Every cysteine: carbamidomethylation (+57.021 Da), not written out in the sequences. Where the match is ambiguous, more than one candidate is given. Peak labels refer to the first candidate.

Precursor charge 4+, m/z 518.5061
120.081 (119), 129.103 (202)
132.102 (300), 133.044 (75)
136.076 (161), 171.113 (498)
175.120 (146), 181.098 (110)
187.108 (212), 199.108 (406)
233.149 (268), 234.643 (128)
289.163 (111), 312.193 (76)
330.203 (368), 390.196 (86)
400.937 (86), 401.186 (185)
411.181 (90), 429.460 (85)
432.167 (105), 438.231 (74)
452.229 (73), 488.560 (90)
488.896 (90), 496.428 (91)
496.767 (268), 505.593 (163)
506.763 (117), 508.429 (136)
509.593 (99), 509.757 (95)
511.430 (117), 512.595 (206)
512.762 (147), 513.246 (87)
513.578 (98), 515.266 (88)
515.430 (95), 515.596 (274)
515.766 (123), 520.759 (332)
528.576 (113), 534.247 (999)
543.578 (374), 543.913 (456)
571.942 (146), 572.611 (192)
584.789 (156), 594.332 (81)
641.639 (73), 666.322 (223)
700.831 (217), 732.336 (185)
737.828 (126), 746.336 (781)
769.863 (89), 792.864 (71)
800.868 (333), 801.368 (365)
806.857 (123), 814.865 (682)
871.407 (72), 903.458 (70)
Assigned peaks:
132.102 y1 +I
233.149 y2 +T
330.203 y3 +P
432.167 b3 +DRC
903.458 b7
452.229 b7^2
520.759 b8^2 +H
584.789 b9^2 +Q
390.196 b9^3
666.322 b10^2 +Y
746.336 b11^2 +C
814.865 b12^2 +H
543.578 b12^3
871.407 b13^2 +I
312.193 y3-H2O
737.828 b11-NH3^2
411.181 internal CHI
120.081 F immonium
133.044 C(cam) immonium
136.076 Y immonium
543.913 b12^3+i
Proposed peptides:
  DRCPKVFHQYCHIPTI, 99%
Molecular formula: C92H139N27O24S2
Explained intensity: 40%
Bonds covered: 10 of 15
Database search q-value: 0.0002
Species: Trichoplusia ni
Neutral mass: 2069.995 Da
Order not shown by the fragments: D1-C3, P4-F7

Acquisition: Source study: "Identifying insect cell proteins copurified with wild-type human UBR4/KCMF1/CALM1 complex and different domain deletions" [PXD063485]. The origin of the sample is Trichoplusia ni. Sample conditions: strain: High Five cells; material: purified recombinant human UBR4/KCMF1/CALM1 complex with copurified insect proteins; extract: HisTrap affinity and size-exclusion purification. Proteins were cut into peptides with Asp-N. Acquired on Orbitrap Exploris 480 with HCD.